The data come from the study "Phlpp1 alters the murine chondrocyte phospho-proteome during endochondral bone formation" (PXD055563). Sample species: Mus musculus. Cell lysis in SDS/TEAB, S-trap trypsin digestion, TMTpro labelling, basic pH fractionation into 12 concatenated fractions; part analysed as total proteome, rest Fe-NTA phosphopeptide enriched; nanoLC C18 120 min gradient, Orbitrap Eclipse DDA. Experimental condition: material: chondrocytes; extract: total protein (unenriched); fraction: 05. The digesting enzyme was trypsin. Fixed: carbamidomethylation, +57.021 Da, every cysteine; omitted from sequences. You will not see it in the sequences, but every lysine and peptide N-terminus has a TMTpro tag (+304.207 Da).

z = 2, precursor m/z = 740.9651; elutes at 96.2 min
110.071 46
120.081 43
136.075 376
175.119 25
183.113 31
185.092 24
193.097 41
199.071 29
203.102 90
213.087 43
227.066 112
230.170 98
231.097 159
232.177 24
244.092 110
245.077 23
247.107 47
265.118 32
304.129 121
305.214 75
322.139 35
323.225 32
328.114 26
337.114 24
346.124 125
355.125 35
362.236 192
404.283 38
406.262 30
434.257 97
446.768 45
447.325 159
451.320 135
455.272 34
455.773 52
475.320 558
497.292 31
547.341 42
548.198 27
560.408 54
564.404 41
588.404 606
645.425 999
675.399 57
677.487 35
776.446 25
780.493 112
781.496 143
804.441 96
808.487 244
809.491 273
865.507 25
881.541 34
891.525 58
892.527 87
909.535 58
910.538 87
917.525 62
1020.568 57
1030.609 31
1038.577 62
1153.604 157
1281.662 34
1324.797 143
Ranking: {"ELQELLK": "85%", "another sequence or form": "15%"}
Molecular formula: C55[13C]14H119N11[15N]4O19
Bond coverage: 6 of 6
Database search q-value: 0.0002
From protein: Protein PALS2 (Pals2, Q9JLB0)
Protein positions: 188-194
Taxon: Mus musculus
Neutral mass: 1479.916 Da
Order not shown by the fragments: none
Peaks accounted for:
  451.320 y1
  434.257 b1
  804.441 b4
  305.214 intact tag
  917.525 b5
  675.399 b3
  547.341 b2
  564.404 y2
  677.487 y3
  1030.609 b6
  406.262 a1
  776.446 a4